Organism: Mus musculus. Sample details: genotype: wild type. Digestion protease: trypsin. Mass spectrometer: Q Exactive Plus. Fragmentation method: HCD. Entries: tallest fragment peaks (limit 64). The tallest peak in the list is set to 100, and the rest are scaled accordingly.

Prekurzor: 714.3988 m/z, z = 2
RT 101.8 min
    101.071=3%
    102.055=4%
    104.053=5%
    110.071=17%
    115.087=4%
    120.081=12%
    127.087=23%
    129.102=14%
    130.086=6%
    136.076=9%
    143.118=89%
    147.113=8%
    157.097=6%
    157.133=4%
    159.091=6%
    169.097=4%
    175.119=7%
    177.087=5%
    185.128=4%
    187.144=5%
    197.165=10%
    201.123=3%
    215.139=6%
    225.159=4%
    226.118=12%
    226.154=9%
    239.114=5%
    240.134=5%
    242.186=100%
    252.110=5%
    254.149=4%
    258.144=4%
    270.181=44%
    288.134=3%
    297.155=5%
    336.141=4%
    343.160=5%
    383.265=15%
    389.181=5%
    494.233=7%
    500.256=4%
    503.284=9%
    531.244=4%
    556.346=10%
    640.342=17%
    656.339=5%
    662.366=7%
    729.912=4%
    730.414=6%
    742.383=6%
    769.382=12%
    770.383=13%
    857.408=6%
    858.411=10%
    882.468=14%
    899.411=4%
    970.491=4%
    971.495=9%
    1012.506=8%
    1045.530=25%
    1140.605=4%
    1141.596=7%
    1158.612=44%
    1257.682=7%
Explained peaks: 102.055 imm E, 110.071 imm H, 129.102 y1-18, 130.086 y1-17, 136.076 imm Y, 143.118 a1, 147.113 y1, 242.186 a2, 252.110 internal HN, 258.144 y2-18, 270.181 b2, 383.265 b3, 494.233 internal LEHN, 503.284 y4, 640.342 y5, 769.382 y6, 882.468 y7, 1045.530 y8, 1140.605 y9-18, 1141.596 y9-17, 1158.612 y9, 1257.682 y10
Assignment: (cam)-LVLYLEHNLEK
Match probability: 0.65